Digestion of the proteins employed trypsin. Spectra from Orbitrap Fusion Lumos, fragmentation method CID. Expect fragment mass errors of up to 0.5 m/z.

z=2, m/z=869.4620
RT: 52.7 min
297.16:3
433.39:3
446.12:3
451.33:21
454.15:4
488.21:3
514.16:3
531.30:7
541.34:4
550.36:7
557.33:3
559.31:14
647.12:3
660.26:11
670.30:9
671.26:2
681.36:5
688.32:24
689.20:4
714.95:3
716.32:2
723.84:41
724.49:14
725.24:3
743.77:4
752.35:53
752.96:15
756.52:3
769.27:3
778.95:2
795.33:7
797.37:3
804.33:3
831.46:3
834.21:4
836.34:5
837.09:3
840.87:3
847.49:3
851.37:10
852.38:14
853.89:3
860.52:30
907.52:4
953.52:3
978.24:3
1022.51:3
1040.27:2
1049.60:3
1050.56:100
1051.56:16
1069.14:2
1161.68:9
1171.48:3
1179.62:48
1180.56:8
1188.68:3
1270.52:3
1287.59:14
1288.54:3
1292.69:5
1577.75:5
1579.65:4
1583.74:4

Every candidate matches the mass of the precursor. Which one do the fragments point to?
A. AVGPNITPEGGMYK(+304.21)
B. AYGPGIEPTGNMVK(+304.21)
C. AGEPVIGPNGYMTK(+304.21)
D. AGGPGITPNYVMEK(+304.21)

Answer B: AYGPGIEPTGNMVK(+304.21). Tally of matched b and y ions: 3 for A, 18 for B, 6 for C and 3 for D.

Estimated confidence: very high, 99%
What each peak is: {"446.12": "b5", "451.33": "y1", "531.30": "a6", "541.34": "b6-H2O", "550.36": "y2", "559.31": "b6", "660.26": "a7", "670.30": "b7-H2O", "671.26": "b7-H2O M+1", "681.36": "y3", "688.32": "b7", "689.20": "b7 M+1", "723.84": "y11++", "752.35": "y12++", "795.33": "y4", "852.38": "y5", "860.52": "parent-H2O++", "953.52": "y6", "1050.56": "y7", "1051.56": "y7 M+1", "1161.68": "y8-H2O", "1171.48": "b12-NH3", "1179.62": "y8", "1180.56": "y8 M+1", "1270.52": "b13-NH3", "1287.59": "b13", "1288.54": "b13 M+1", "1292.69": "y9"}